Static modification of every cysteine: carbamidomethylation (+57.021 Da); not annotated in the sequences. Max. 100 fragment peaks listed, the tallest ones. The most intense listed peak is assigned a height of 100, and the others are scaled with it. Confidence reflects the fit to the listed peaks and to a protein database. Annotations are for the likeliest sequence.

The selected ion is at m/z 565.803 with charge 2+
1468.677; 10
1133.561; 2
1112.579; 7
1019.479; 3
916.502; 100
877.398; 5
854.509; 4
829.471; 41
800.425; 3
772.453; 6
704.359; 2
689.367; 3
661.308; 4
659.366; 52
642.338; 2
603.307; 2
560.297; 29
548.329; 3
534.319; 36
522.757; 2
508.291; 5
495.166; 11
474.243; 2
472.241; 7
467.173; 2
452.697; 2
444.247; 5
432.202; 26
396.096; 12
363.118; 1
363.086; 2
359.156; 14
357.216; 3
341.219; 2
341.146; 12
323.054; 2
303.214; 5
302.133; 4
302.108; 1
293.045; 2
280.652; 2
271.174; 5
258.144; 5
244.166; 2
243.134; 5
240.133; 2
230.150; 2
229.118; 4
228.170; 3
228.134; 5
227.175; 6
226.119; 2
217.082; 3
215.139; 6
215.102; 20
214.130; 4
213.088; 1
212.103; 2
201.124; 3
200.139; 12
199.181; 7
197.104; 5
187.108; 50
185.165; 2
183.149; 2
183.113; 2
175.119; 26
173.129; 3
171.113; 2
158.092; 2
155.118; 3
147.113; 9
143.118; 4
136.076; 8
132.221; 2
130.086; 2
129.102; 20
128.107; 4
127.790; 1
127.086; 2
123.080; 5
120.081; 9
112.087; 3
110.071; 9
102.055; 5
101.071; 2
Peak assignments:
* 175.119 = y1
* 432.202 = y3
* 560.297 = y4
* 659.366 = y5
* 772.453 = y6
* 829.471 = y7
* 916.502 = y8
* 508.291 = y9++
* 215.102 = b2
* 302.133 = b3
* 359.156 = b4
* 472.241 = b5
* 158.092 = y1-NH3
* 642.338 = y5-NH3
* 341.146 = b4-H2O
* 187.108 = a2
* 444.247 = a5
* 143.118 = int. GI-CO
* 171.113 = int. GI
* 228.170 = int. VK
* 240.133 = int. SGI-H2O
* 258.144 = int. SGI
* 357.216 = int. VSGI
* 112.087 = R-NH3 immonium
Top hit: DVSGIVKPCR
Est. probability: 99%
PTMs: only the fixed ones
Matched intensity: 59%
Bond coverage: 8 of 9
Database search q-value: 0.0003
Residues the ladder does not order: P8-C9

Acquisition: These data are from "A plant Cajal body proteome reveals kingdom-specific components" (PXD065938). Organism of origin: Nicotiana benthamiana. Sample details: material: leaf nuclear fractions and isolated Cajal bodies; extract: fluorescence-activated sorted nuclei and particles, crosslink reversed; method: label-free, Orbitrap Exploris 480, top20 HCD; pooled peak list. The proteins had been digested by trypsin. Where isotope peaks gave a fragment's charge, it was converted to its singly charged m/z.